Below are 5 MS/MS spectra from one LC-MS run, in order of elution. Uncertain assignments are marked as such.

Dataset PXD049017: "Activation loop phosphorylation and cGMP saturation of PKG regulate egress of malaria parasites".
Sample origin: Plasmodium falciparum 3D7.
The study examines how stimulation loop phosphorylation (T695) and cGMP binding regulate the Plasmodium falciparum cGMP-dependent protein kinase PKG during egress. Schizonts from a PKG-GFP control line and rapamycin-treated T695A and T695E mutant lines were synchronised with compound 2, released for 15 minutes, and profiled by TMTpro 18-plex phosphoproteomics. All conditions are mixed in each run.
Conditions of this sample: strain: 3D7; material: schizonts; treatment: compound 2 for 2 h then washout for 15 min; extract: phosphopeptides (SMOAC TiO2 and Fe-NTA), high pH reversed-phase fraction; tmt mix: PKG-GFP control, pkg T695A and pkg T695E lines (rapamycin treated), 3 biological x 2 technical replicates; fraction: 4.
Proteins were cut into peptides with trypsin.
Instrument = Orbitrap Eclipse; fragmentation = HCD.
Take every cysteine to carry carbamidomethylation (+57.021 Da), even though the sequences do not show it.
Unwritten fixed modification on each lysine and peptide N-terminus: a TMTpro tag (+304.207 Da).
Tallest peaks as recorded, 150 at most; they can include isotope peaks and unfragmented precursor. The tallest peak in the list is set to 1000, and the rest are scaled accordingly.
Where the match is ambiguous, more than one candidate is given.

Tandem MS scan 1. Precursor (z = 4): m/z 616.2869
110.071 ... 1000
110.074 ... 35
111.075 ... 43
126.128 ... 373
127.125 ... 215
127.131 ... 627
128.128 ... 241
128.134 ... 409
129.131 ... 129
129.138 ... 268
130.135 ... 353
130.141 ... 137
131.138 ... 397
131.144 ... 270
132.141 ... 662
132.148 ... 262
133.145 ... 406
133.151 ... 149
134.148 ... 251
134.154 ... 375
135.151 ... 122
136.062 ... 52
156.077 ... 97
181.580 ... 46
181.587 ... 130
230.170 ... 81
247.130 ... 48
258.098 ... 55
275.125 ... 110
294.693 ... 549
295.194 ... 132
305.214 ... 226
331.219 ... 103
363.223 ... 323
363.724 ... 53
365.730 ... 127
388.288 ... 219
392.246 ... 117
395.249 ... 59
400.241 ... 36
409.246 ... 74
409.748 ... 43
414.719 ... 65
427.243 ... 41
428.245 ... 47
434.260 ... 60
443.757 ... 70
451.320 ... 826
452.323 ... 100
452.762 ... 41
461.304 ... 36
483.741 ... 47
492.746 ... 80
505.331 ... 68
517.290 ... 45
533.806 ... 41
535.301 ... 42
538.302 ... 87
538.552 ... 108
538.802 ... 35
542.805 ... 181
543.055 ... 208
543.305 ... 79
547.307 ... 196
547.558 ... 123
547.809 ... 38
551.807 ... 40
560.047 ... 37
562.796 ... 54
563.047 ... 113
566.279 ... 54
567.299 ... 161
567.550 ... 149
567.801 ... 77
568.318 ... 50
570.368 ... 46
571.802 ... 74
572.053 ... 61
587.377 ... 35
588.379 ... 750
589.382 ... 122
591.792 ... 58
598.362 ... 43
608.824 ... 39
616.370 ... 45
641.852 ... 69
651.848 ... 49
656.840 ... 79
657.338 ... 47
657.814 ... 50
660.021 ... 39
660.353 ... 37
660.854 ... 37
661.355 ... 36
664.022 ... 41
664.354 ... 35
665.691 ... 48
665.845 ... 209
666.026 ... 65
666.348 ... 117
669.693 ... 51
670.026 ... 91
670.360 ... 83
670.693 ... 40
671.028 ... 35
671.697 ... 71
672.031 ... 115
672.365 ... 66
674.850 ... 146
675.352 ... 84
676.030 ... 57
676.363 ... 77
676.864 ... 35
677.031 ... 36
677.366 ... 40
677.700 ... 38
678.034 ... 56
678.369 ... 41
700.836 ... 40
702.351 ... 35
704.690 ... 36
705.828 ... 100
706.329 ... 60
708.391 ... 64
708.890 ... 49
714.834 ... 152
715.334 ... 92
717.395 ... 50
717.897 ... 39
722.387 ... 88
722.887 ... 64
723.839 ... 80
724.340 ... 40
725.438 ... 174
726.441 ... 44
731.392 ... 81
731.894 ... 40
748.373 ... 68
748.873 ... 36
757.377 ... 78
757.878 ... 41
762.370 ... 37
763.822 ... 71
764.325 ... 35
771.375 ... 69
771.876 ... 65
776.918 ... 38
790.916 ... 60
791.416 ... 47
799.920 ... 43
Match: SIRS[Phospho]SS[Phospho]FS[Phospho]NNIHHK (prob. 90%); else SIRS[Phospho]S[Phospho]SFS[Phospho]NNIHHK (prob. 5%)
Precursor error: -0.7 ppm; Explained intensity: 62%; Taxon: Plasmodium falciparum; Stretches of unproven order: S5-S8, N9-I11
Identified fragments (best match): 451.32 -> y1, 588.38 -> y2, 294.69 -> y2++, 725.44 -> y3, 363.22 -> y3++, 533.81 -> y6++, 392.25 -> b1, 505.33 -> b2, 331.22 -> b3++, 414.72 -> b4++, 570.37 -> y2-H2O, 568.32 -> y7-H3PO4++, 641.85 -> y8-H3PO4++, 365.73 -> b4-H3PO4++, 409.25 -> b5-H3PO4++, 492.75 -> b6-H3PO4++, 566.28 -> b7-H3PO4++, 763.82 -> b10-H3PO4++, 591.79 -> p-H3PO4++++, 247.13 -> internal HH-CO, 275.13 -> internal HH, 110.07 -> imm. H, 305.21 -> tag ion, 126.13 -> reporter, 127.13 -> reporter, 127.13 -> reporter, 128.13 -> reporter, 128.13 -> reporter, 129.13 -> reporter, 129.14 -> reporter, 130.14 -> reporter, 130.14 -> reporter, 131.14 -> reporter, 131.14 -> reporter, 132.14 -> reporter, 132.15 -> reporter, 133.15 -> reporter, 133.15 -> reporter, 134.15 -> reporter, 134.15 -> reporter, 135.15 -> reporter, 111.08 -> imm. H 13C, 295.19 -> y2++ 13C, 363.72 -> y3++ 13C, 409.75 -> b5-H3PO4++ 13C, 452.32 -> y1 13C, 589.38 -> y2 13C, 726.44 -> y3 13C, 764.33 -> b10-H3PO4++ 13C

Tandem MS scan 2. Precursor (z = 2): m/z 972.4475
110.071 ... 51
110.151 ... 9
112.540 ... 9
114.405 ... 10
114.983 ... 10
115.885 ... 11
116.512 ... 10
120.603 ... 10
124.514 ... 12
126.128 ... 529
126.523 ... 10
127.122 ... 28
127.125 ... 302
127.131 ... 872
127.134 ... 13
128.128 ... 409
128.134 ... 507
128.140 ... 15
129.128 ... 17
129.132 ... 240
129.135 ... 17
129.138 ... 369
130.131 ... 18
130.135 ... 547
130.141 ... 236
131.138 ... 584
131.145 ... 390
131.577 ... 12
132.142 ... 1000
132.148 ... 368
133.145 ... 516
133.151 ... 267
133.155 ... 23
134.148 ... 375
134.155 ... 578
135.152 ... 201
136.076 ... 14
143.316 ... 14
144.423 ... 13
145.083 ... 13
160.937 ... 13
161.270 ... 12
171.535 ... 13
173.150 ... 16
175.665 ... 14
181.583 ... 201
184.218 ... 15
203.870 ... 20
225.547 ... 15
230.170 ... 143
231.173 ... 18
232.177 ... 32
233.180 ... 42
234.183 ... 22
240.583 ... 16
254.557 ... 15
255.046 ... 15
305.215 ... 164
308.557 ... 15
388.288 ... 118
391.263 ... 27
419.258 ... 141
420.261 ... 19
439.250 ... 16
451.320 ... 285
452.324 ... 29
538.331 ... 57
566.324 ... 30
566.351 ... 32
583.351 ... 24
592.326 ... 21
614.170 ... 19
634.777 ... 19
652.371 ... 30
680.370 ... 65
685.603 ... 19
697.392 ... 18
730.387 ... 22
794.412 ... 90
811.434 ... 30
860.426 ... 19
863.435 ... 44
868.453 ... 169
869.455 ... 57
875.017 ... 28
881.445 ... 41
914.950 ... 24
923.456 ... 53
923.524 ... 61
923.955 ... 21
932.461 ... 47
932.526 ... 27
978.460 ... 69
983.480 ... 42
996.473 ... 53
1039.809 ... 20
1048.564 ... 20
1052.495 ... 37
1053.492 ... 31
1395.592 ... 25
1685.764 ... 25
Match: NFNNS[Phospho]N[Deamidated]GNMDK (prob. 90%)
Precursor error: +3.2 ppm; Explained intensity: 87%; Taxon: Plasmodium falciparum; Stretches of unproven order: none
Identified fragments: 451.32 -> y1, 566.35 -> y2, 697.39 -> y3, 811.43 -> y4, 868.45 -> y5, 983.48 -> y6, 419.26 -> b1, 566.32 -> b2, 680.37 -> b3, 794.41 -> b4, 1052.50 -> y7-H3PO4, 863.44 -> b5-H3PO4, 978.46 -> b6-H3PO4, 1395.59 -> b10-H3PO4, 391.26 -> a1, 538.33 -> a2, 652.37 -> a3, 923.46 -> p-H3PO4++, 305.22 -> tag ion, 126.13 -> reporter, 127.12 -> reporter, 127.13 -> reporter, 127.13 -> reporter, 127.13 -> reporter, 128.13 -> reporter, 128.13 -> reporter, 128.14 -> reporter, 129.13 -> reporter, 129.13 -> reporter, 129.14 -> reporter, 129.14 -> reporter, 130.13 -> reporter, 130.14 -> reporter, 130.14 -> reporter, 131.14 -> reporter, 131.15 -> reporter, 132.14 -> reporter, 132.15 -> reporter, 133.15 -> reporter, 133.15 -> reporter, 133.16 -> reporter, 134.15 -> reporter, 134.16 -> reporter, 135.15 -> reporter, 420.26 -> b1 13C, 452.32 -> y1 13C, 869.46 -> y5 13C, 923.96 -> p-H3PO4++ 13C, 1053.49 -> y7-H3PO4 13C

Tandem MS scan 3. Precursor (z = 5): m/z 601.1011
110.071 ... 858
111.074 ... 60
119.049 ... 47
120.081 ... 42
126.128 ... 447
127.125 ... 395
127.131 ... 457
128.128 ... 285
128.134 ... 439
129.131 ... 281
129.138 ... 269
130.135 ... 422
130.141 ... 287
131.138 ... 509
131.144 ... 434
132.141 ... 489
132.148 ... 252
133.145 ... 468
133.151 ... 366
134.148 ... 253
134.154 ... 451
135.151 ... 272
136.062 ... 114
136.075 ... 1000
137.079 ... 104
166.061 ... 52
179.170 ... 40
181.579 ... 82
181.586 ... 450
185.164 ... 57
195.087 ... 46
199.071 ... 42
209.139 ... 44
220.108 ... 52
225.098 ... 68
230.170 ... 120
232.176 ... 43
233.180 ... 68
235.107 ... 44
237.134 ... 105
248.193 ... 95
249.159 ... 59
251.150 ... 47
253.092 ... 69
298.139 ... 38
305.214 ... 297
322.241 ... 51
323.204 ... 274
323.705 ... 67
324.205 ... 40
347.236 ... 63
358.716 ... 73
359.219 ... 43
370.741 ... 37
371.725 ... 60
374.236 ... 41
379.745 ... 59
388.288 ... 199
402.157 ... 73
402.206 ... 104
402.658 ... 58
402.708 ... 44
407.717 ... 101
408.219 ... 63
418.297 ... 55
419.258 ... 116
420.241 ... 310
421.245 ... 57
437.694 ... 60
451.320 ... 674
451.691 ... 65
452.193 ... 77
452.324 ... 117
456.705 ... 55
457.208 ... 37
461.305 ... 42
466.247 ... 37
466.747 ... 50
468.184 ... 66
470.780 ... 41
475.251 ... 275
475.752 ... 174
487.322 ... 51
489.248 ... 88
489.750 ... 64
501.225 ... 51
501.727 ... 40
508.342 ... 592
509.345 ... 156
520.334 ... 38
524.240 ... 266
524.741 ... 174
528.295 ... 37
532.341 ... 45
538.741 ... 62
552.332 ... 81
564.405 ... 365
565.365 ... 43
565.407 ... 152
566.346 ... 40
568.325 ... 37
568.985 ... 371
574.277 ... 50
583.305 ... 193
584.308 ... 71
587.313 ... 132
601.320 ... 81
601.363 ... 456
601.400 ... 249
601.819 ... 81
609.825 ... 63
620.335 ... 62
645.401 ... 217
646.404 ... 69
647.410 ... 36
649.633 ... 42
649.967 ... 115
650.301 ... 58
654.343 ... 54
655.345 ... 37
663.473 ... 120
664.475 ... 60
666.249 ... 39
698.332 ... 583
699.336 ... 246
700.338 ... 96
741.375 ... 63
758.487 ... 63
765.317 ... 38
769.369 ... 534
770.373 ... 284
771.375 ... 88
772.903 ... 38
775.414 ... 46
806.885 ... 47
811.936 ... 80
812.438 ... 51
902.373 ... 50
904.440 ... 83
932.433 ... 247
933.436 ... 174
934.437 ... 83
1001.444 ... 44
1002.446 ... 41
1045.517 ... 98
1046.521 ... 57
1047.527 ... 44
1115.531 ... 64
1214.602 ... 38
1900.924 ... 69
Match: DYDAYLVHSNEHDT[Phospho]VVLHGK as its M+1 isotope (prob. 55%); else DYDAYLVHS[Phospho]NEHDTVVLHGK as its M+1 isotope (prob. 30%); else DYDAYLVHSN[Deamidated]EHDT[Phospho]VVLHGK (prob. 10%)
Taxon: Plasmodium falciparum
Identified fragments (best match): 451.32 -> y1, 508.34 -> y2, 645.40 -> y3, 323.20 -> y3++, 758.49 -> y4, 379.75 -> y4++, 420.24 -> b1, 583.31 -> b2, 698.33 -> b3, 769.37 -> b4, 932.43 -> b5, 1045.52 -> b6, 520.33 -> y7-H3PO4++, 741.38 -> a4, 904.44 -> a5, 195.09 -> internal HG, 209.14 -> internal VH-CO, 225.10 -> internal HS, 235.11 -> internal AY, 237.13 -> internal VH, 251.15 -> internal LH, 253.09 -> internal HD, 468.18 -> internal HSNE, 110.07 -> imm. H, 136.08 -> imm. Y, 305.21 -> tag ion, 126.13 -> reporter, 127.13 -> reporter, 127.13 -> reporter, 128.13 -> reporter, 128.13 -> reporter, 129.13 -> reporter, 129.14 -> reporter, 130.14 -> reporter, 130.14 -> reporter, 131.14 -> reporter, 131.14 -> reporter, 132.14 -> reporter, 132.15 -> reporter, 133.15 -> reporter, 133.15 -> reporter, 134.15 -> reporter, 134.15 -> reporter, 135.15 -> reporter, 111.07 -> imm. H 13C, 137.08 -> imm. Y 13C, 323.71 -> y3++ 13C, 324.21 -> y3++ 13C2, 421.25 -> b1 13C, 452.32 -> y1 13C, 509.35 -> y2 13C, 584.31 -> b2 13C, 646.40 -> y3 13C, 647.41 -> y3 13C2, 699.34 -> b3 13C, 700.34 -> b3 13C2, 770.37 -> b4 13C, 771.38 -> b4 13C2, 933.44 -> b5 13C, 934.44 -> b5 13C2, 1046.52 -> b6 13C, 1047.53 -> b6 13C2

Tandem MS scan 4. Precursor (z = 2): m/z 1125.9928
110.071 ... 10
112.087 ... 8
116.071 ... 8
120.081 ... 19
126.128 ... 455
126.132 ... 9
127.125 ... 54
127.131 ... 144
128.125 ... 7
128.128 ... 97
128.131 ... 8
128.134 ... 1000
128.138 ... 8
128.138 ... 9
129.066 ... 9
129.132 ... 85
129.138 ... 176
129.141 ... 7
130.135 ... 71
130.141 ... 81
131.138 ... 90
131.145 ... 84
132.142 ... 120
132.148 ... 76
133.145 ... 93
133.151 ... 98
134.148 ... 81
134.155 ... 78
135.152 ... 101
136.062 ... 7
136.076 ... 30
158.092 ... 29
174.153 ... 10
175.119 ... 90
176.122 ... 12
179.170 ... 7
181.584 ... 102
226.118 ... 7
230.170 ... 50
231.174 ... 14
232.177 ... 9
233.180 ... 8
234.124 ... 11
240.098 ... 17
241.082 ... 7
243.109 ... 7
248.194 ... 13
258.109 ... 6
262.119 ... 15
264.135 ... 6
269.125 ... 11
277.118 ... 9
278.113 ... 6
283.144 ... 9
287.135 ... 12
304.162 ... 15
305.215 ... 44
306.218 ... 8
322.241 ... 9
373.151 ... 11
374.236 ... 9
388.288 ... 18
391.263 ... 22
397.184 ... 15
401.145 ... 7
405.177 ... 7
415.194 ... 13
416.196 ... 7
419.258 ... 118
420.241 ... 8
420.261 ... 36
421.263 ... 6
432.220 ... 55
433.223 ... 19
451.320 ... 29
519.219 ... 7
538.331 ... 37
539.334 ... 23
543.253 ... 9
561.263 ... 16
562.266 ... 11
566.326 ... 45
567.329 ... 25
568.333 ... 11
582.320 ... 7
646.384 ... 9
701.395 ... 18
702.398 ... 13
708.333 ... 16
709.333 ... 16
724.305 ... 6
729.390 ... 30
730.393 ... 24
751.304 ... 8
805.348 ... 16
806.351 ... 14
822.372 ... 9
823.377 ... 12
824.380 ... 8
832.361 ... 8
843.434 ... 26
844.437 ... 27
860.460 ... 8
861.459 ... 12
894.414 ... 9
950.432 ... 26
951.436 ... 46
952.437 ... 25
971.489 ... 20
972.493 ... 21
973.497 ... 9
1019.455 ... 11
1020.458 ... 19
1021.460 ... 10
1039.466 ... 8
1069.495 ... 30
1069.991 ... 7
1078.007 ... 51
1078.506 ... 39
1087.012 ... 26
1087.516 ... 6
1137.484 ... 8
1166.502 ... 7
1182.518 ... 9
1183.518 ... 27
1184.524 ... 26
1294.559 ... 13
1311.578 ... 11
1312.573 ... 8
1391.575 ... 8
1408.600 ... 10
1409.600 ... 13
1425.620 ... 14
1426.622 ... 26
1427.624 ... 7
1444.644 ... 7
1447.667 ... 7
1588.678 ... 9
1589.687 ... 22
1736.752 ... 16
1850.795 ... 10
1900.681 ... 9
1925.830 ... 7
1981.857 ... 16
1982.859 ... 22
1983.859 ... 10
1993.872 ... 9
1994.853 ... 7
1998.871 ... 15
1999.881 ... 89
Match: NFYNQYS[Phospho]GANFEQER (prob. 99%)
Precursor error: +0.3 ppm; Explained intensity: 76%; Taxon: Plasmodium falciparum; Peptide ends: one end was not made by the enzyme; Stretches of unproven order: Y6-S7, G8-A9
Identified fragments: 175.12 -> y1, 304.16 -> y2, 432.22 -> y3, 561.26 -> y4, 708.33 -> y5, 822.37 -> y6, 950.43 -> y8, 419.26 -> b1, 566.33 -> b2, 729.39 -> b3, 843.43 -> b4, 971.49 -> b5, 158.09 -> y1-NH3, 287.14 -> y2-NH3, 415.19 -> y3-NH3, 543.25 -> y4-H2O, 805.35 -> y6-NH3, 1019.46 -> y9-H3PO4, 1182.52 -> y10-H3PO4, 391.26 -> a1, 538.33 -> a2, 701.40 -> a3, 243.11 -> internal GAN, 405.18 -> internal FEQ, 519.22 -> internal NFEQ, 112.09 -> imm. R-NH3, 120.08 -> imm. F, 136.08 -> imm. Y, 305.22 -> tag ion, 126.13 -> reporter, 126.13 -> reporter, 127.13 -> reporter, 127.13 -> reporter, 128.13 -> reporter, 128.13 -> reporter, 128.13 -> reporter, 128.13 -> reporter, 128.14 -> reporter, 128.14 -> reporter, 129.13 -> reporter, 129.14 -> reporter, 129.14 -> reporter, 130.14 -> reporter, 130.14 -> reporter, 131.14 -> reporter, 131.15 -> reporter, 132.14 -> reporter, 132.15 -> reporter, 133.15 -> reporter, 133.15 -> reporter, 134.15 -> reporter, 134.16 -> reporter, 135.15 -> reporter, 176.12 -> y1 13C, 306.22 -> tag ion 13C, 416.20 -> y3-NH3 13C, 420.26 -> b1 13C, 421.26 -> b1 13C2, 433.22 -> y3 13C, 539.33 -> a2 13C, 562.27 -> y4 13C, 567.33 -> b2 13C, 568.33 -> b2 13C2, 702.40 -> a3 13C, 730.39 -> b3 13C, 806.35 -> y6-NH3 13C, 844.44 -> b4 13C, 972.49 -> b5 13C, 973.50 -> b5 13C2

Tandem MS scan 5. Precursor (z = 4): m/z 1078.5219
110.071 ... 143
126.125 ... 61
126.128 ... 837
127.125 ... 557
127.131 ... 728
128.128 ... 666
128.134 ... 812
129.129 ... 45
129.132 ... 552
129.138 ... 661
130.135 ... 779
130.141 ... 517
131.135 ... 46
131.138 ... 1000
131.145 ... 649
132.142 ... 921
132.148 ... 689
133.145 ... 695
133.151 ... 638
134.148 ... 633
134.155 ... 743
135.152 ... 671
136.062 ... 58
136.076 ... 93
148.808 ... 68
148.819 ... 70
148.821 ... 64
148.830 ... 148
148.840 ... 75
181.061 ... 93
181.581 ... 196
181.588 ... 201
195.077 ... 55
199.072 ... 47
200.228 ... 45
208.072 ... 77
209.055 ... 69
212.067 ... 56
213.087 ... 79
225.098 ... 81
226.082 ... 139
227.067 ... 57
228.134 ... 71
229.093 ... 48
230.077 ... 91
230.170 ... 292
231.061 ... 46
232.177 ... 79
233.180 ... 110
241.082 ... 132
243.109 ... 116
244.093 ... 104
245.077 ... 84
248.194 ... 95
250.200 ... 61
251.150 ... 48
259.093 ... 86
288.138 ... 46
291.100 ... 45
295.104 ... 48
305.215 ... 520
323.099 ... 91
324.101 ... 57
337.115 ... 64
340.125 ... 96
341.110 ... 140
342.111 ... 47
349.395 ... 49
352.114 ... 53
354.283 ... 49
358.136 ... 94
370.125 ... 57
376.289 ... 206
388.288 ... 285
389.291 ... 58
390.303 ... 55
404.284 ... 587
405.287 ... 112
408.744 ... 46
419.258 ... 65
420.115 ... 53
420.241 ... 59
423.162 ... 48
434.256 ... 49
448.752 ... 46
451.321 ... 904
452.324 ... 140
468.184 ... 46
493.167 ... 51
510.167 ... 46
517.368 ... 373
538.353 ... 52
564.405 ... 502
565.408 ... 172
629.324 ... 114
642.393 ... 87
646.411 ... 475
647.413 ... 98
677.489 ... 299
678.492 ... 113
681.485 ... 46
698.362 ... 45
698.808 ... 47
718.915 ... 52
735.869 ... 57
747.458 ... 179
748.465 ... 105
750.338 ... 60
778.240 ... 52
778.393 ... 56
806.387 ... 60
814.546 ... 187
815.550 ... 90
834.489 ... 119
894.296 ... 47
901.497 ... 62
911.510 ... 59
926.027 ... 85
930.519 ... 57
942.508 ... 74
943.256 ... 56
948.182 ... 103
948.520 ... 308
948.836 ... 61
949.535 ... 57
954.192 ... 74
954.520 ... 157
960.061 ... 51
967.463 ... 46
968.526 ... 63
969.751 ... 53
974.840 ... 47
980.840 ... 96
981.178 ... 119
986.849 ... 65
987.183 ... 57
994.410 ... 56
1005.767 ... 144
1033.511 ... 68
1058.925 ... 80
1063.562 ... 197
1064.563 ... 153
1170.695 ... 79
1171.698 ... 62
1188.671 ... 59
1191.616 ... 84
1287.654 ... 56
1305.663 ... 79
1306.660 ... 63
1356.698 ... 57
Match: VIETSNDQNQNNQNDQNDQQS[Phospho]DILNNQHLLK as its M+1 isotope (prob. 80%)
Identified fragments: 451.32 -> y1, 564.41 -> y2, 677.49 -> y3, 814.55 -> y4, 1170.70 -> y7, 642.39 -> y8++, 404.28 -> b1, 517.37 -> b2, 646.41 -> b3, 747.46 -> b4, 834.49 -> b5, 1063.56 -> b7, 1191.62 -> b8, 1305.66 -> b9, 930.52 -> b6-H2O, 1287.65 -> b9-H2O, 376.29 -> a1, 228.13 -> internal LN, 229.09 -> internal NN, 230.08 -> internal ND, 243.11 -> internal QN, 244.09 -> internal DQ, 251.15 -> internal HL, 358.14 -> internal NDQ, 110.07 -> imm. H, 305.22 -> tag ion, 126.13 -> reporter, 126.13 -> reporter, 127.13 -> reporter, 127.13 -> reporter, 128.13 -> reporter, 128.13 -> reporter, 129.13 -> reporter, 129.13 -> reporter, 129.14 -> reporter, 130.14 -> reporter, 130.14 -> reporter, 131.14 -> reporter, 131.14 -> reporter, 131.15 -> reporter, 132.14 -> reporter, 132.15 -> reporter, 133.15 -> reporter, 133.15 -> reporter, 134.15 -> reporter, 134.16 -> reporter, 135.15 -> reporter, 405.29 -> b1 13C, 452.32 -> y1 13C, 565.41 -> y2 13C, 647.41 -> b3 13C, 678.49 -> y3 13C, 748.47 -> b4 13C, 815.55 -> y4 13C, 1064.56 -> b7 13C, 1171.70 -> y7 13C, 1306.66 -> b9 13C